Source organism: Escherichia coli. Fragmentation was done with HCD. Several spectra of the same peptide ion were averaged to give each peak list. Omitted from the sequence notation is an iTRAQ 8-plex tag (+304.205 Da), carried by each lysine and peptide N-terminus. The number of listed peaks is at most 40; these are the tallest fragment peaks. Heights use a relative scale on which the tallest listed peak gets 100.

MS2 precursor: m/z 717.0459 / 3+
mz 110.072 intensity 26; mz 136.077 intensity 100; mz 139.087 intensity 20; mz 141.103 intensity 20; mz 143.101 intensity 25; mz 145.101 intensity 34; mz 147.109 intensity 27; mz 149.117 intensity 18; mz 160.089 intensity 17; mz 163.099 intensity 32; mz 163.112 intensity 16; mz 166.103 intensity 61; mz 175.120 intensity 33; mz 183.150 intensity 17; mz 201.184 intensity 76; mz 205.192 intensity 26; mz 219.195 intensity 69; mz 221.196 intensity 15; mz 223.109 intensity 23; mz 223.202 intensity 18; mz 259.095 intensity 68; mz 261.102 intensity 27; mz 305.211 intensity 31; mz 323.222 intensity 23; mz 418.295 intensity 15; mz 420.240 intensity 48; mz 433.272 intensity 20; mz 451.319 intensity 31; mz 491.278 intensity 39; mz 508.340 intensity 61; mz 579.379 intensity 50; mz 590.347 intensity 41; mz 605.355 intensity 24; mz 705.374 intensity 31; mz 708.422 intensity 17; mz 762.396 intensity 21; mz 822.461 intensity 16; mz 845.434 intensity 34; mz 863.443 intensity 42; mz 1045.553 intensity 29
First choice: DAVN[Deamidated]GTISYTNEAGK - 0.99
Elemental formula: C78[13C]14H149N23[15N]2O33
Calculated mass: 2148.1160 Da
Share of listed intensity explained: 44%
Cleavages seen: 11 of 14
Source protein: Malate synthase A (aceB, P08997)
Residues: 138-152
Organism: Escherichia coli
Peaks accounted for:
136.077: imm(Y)
508.340: y(2)
579.379: y(3)
420.240: b(1)
863.443: b(6)
590.347: b(3)
491.278: b(2)
845.434: b(6)-H2O
705.374: b(4)
305.211: cleaved tag
451.319: y(1)
1045.553: b(8)-H2O
762.396: b(5)
708.422: y(4)
822.461: y(5)